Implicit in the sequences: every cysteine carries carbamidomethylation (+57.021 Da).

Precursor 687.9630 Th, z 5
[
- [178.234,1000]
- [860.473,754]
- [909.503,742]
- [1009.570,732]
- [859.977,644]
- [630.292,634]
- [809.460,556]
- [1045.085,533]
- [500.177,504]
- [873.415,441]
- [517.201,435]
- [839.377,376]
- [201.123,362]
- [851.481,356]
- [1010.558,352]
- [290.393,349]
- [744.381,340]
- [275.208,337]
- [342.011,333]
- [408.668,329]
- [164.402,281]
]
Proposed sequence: QAADMILLDDNFASIVTGVEEGRLIFDNLKK (strong, 90%)
Modifications: none
Molecular formula: C152H247N39O49S
Error: +0.9 ppm
Share of listed intensity explained: 60%
Assigned peaks: 201.123: int(SI); 275.208: y2; 500.177: b5-NH3; 517.201: b5; 630.292: b6; 809.460: y14²⁺; 859.977: y15²⁺; 860.473: y15²⁺ isotope; 909.503: y16²⁺; 1009.570: y18²⁺; 1045.085: y19²⁺

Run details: The sample was obtained from Mus musculus. Conditions of this sample: strain: C57; material: sensorimotor cortex homogenate; treatment: alpha-synuclein preformed fibrils; time: 3 months post-injection; extract: phosphopeptide enrichment (PolyMAC). Digested with trypsin. Instrument: Orbitrap Fusion Lumos; fragmentation: HCD.